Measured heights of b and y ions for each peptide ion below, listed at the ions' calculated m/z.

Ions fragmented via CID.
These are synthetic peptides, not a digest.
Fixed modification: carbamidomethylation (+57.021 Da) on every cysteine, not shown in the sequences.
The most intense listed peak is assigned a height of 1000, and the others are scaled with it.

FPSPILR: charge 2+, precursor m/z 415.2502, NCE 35
175.119 : 30 (y1)
245.128 : 420 (b2)
249.674 : 130 (y4^2+)
288.203 : 70 (y2)
293.190 : 240 (y5^2+)
332.160 : 170 (b3)
341.716 : 1000 (y6^2+)
401.287 : 100 (y3)
498.340 : 450 (y4)
585.372 : 710 (y5)
655.381 : 20 (b6)
682.425 : 140 (y6)

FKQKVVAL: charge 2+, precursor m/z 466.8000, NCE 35
203.139 : 230 (y2)
266.666 : 10 (b4^2+)
276.171 : 400 (b2)
302.207 : 40 (y3)
316.200 : 10 (b5^2+)
329.218 : 10 (y6^2+)
365.734 : 160 (b6^2+)
393.266 : 200 (y7^2+)
401.276 : 1000 (y4)
404.229 : 100 (b3)
529.371 : 150 (y5)
532.324 : 70 (b4)
631.393 : 140 (b5)
657.429 : 800 (y6)
730.461 : 410 (b6)
785.524 : 30 (y7)
801.498 : 150 (b7)

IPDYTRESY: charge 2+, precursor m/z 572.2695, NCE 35
182.081 : 10 (y1)
211.144 : 20 (b2)
326.171 : 20 (b3)
467.201 : 20 (y7^2+)
481.733 : 60 (b8^2+)
489.234 : 10 (b4)
515.727 : 1000 (y8^2+)
554.257 : 30 (y4)
655.305 : 60 (y5)
818.368 : 60 (y6)
933.395 : 120 (y7)
962.458 : 10 (b8)
1030.448 : 100 (y8)

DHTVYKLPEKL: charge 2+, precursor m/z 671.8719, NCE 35
253.093 : 210 (b2)
260.197 : 60 (y2)
354.141 : 70 (b3)
389.239 : 10 (y3)
429.229 : 1000 (b7^2+)
453.209 : 60 (b4)
486.292 : 220 (y4)
495.305 : 40 (y8^2+)
542.277 : 50 (b9^2+)
545.829 : 20 (y9^2+)
599.376 : 100 (y5)
606.325 : 290 (b10^2+)
614.358 : 440 (y10^2+)
616.273 : 70 (b5)
727.471 : 100 (y6)
744.367 : 30 (b6)
857.452 : 140 (b7)
890.535 : 290 (y7)
954.504 : 10 (b8)
989.603 : 200 (y8)
1083.547 : 60 (b9)
1090.651 : 240 (y9)

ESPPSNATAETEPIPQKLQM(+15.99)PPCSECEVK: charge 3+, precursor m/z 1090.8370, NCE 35
553.236 : 87 (y9^2+)
811.373 : 87 (y13^2+)
923.928 : 1000 (y15^2+)
984.427 : 43 (b10)
1008.412 : 43 (y8)
1010.005 : 43 (b19^2+)
1028.997 : 435 (y17^2+)
1105.465 : 348 (y9)
1144.042 : 217 (y19^2+)
1208.563 : 261 (y20^2+)
1214.517 : 43 (b12)
1244.082 : 174 (y21^2+)
1252.501 : 43 (y10)
1294.606 : 304 (y22^2+)
1330.124 : 131 (y23^2+)
1387.146 : 87 (y24^2+)
1424.654 : 87 (b14)
1430.662 : 43 (y25^2+)
1479.188 : 131 (y26^2+)
1527.714 : 43 (y27^2+)

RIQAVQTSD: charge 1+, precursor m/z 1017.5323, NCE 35
398.251 : 40 (b3)
450.183 : 30 (y4)
469.288 : 80 (b4)
568.357 : 210 (b5)
696.415 : 140 (b6)
748.347 : 20 (y7)
797.463 : 210 (b7)
861.431 : 40 (y8)
884.495 : 1000 (b8)

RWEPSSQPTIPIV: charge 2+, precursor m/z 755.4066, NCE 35
328.223 : 380 (y3)
472.230 : 40 (b3)
591.799 : 60 (b10^2+)
639.408 : 180 (y6)
640.325 : 110 (b11^2+)
656.315 : 10 (b5)
696.867 : 210 (b12^2+)
871.406 : 210 (b7)
1038.583 : 40 (y10)
1069.506 : 20 (b9)
1182.590 : 1000 (b10)

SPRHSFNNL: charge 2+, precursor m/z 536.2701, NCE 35
246.145 : 20 (y2)
341.193 : 20 (b3)
356.680 : 20 (b6^2+)
360.188 : 30 (y3)
413.701 : 60 (b7^2+)
444.228 : 50 (y7^2+)
470.723 : 1000 (b8^2+)
478.252 : 60 (b4)
492.754 : 40 (y8^2+)
507.256 : 20 (y4)
565.284 : 30 (b5)
712.353 : 90 (b6)
731.347 : 40 (y6)
826.395 : 60 (b7)
887.448 : 10 (y7)

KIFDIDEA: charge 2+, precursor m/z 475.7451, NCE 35
219.098 : 90 (y2)
242.186 : 90 (b2)
334.124 : 490 (y3)
366.700 : 50 (b6^2+)
389.255 : 350 (b3)
431.221 : 620 (b7^2+)
447.209 : 150 (y4)
504.282 : 180 (b4)
562.235 : 220 (y5)
617.366 : 1000 (b5)
709.304 : 120 (y6)
732.393 : 370 (b6)
861.435 : 780 (b7)

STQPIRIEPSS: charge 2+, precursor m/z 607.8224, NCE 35
193.082 : 20 (y2)
290.135 : 430 (y3)
317.146 : 40 (b3)
398.737 : 10 (b7^2+)
401.227 : 20 (y7^2+)
414.198 : 10 (b4)
419.177 : 50 (y4)
449.753 : 30 (y8^2+)
463.259 : 30 (b8^2+)
511.785 : 70 (b9^2+)
513.783 : 250 (y9^2+)
527.282 : 70 (b5)
532.261 : 40 (y5)
555.301 : 190 (b10^2+)
564.306 : 40 (y10^2+)
683.383 : 70 (b6)
688.362 : 130 (y6)
796.468 : 140 (b7)
801.446 : 20 (y7)
898.499 : 810 (y8)
925.510 : 1000 (b8)
1026.558 : 50 (y9)

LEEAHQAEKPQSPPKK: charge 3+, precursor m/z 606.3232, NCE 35
235.160 : 27 (y4^2+)
243.134 : 107 (b2)
354.669 : 13 (b6^2+)
372.261 : 53 (y3)
391.232 : 107 (y7^2+)
443.214 : 27 (b4)
454.709 : 27 (b8^2+)
455.279 : 120 (y8^2+)
469.313 : 67 (y4)
518.757 : 133 (b9^2+)
519.801 : 320 (y9^2+)
555.319 : 80 (y10^2+)
556.345 : 133 (y5)
567.283 : 133 (b10^2+)
580.273 : 187 (b5)
619.349 : 93 (y11^2+)
631.312 : 13 (b11^2+)
674.828 : 53 (b12^2+)
684.404 : 27 (y6)
687.878 : 240 (y12^2+)
708.331 : 120 (b6)
723.397 : 227 (y13^2+)
771.881 : 227 (b14^2+)
779.368 : 320 (b7)
781.457 : 213 (y7)
787.918 : 827 (y14^2+)
835.928 : 1000 (b15^2+)
852.439 : 107 (y15^2+)
908.411 : 213 (b8)
909.552 : 107 (y8)
1036.506 : 93 (b9)
1038.594 : 67 (y9)
1348.649 : 40 (b12)

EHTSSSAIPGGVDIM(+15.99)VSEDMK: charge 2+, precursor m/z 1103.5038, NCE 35
609.255 : 20 (y5)
700.290 : 40 (b7)
813.374 : 380 (b8)
855.359 : 30 (y7)
968.443 : 40 (y8)
1083.470 : 30 (y9)
1123.538 : 20 (b12)
1238.565 : 20 (b13)
1239.560 : 20 (y11)
1296.581 : 20 (y12)
1351.649 : 20 (b14)
1393.634 : 1000 (y13)
1506.718 : 60 (y14)
1577.755 : 20 (y15)
1597.753 : 10 (b16)
1664.787 : 20 (y16)
1751.819 : 20 (y17)
1928.854 : 10 (b19)